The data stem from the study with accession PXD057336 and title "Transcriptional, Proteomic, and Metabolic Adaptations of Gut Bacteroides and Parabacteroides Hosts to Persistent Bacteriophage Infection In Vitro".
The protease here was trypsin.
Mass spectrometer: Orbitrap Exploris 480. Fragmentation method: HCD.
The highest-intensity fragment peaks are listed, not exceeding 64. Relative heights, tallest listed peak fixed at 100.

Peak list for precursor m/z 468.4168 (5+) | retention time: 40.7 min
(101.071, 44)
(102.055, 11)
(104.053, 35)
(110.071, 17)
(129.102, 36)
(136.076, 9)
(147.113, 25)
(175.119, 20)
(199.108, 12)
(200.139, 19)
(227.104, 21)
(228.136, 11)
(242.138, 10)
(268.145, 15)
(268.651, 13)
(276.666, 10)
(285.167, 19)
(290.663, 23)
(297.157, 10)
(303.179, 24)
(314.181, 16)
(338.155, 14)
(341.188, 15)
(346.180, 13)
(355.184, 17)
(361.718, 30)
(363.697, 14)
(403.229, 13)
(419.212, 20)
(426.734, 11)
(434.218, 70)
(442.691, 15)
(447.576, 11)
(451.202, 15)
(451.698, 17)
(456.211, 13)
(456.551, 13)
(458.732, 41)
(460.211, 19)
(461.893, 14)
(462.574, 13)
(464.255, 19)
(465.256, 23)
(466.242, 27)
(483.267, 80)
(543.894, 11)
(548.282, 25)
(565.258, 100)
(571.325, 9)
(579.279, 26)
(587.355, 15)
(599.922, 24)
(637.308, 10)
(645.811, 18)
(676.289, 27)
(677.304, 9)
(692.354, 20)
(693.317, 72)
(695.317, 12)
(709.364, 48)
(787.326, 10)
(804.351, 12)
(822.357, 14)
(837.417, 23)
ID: KANINPAHVDSEDHMESNMAK (prob. 90%)
Theoretical neutral mass: 2337.0478 Da
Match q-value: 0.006
From protein: Elongation factor Ts (tsf, A0A415MTS2)
Location: 225-245
Taxon: Bacteroides intestinalis
Neutral mass: 2337.048 Da
Residues the ladder does not order: K1-A2, I4-N5, P6-A7, H8-A20
Assigned peaks: y1 = 147.113, y14+++ = 543.894, y16+++ = 599.922, b2 = 200.139, b3 = 314.181, y1-H2O = 129.102, b3-NH3 = 297.157, immonium E = 102.055, immonium M = 104.053, immonium H = 110.071
Apparently also in the isolation window: QRPTPEQMMQR (3+), giving y1 = 175.119, b2 = 285.167, y2 = 303.179, y3 = 434.218, b4 = 483.267, y4 = 565.258, y5 = 693.317, b6 = 709.364, y6 = 822.357, b7 = 837.417